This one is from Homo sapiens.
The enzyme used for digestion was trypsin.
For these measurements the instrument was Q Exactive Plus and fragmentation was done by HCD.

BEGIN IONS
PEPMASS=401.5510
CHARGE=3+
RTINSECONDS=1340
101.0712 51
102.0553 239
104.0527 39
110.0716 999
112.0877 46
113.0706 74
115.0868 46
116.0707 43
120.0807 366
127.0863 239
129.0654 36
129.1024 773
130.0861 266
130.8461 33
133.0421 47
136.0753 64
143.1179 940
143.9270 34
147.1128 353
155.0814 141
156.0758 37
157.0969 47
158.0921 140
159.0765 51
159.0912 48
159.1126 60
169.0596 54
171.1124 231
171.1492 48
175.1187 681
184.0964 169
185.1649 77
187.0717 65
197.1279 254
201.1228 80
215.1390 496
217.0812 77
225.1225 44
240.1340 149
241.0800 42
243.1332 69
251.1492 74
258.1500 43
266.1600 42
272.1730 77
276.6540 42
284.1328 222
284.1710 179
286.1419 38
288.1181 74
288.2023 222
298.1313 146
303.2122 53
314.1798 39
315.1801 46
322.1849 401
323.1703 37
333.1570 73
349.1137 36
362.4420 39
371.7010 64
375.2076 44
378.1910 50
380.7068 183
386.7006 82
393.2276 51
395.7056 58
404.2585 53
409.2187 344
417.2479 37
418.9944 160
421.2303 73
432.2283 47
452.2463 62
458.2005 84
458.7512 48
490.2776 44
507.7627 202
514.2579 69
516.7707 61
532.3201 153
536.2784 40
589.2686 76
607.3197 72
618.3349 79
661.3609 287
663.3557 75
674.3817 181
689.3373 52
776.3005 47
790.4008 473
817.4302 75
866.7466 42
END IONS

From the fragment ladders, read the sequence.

Neutral precursor mass: 1201.631 Da, from m/z 401.5510 at charge 3+.

We read the y series from the C-terminus, starting from water plus a proton (19.018):
y1 175.1187: +156.1009 = R
y2 303.2122: +128.0935 = K
y3 404.2585: +101.0463 = T
y4 532.3201: +128.0616 = Q
y5 661.3609: +129.0408 = E
y6 790.4008: +129.0399 = E
Spacing between the final y ion and MH+: 412.24 = an open gap

From these steps alone: {412.24}EEQTKR.

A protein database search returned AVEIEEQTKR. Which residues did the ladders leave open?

Gap 412.24 -> AVEI (412.232)
Peptide mass: 1201.630 Da (calculated).

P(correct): 99%
Labelled peaks:
  101.0712 imm Q
  102.0553 imm E
  112.0877 imm R-NH3
  143.1179 a2
  158.0921 y1-NH3
  171.1124 b2
  175.1187 y1
  258.1500 y4-NH3++
  303.2122 y2
  386.7006 y6-H2O++
  395.7056 y6++
  404.2585 y3
  452.2463 y7++
  507.7627 y8-H2O++
  516.7707 y8++
  532.3201 y4
  661.3609 y5
  790.4008 y6